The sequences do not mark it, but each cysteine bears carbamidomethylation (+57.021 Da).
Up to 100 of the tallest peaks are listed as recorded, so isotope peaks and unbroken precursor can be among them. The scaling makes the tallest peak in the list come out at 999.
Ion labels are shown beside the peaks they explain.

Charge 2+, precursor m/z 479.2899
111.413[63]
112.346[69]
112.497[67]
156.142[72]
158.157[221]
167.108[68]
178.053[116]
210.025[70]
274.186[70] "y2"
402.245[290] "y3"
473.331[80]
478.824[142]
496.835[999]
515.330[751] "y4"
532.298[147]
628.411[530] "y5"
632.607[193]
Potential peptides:
- ESLLLQVR 0.99
Mods: none
Monoisotopic mass: 956.5655 Da
Mass error: -0.2 ppm
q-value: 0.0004
Taxon: Homo sapiens
Observed mass: 956.565 Da
Residues the ladder does not order: E1-L3, V7-R8

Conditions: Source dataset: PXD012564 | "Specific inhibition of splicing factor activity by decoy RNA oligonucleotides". The sample originates from Homo sapiens. Conditions of this sample: strain: HEK293; material: nuclear extract; extract: biotinylated RNA oligonucleotide pull-down. Protease used: trypsin. What were the spectra measured on? Q Exactive. Peaks come from MaxQuant's processed lists, in which most multiply charged fragments are given as 1+.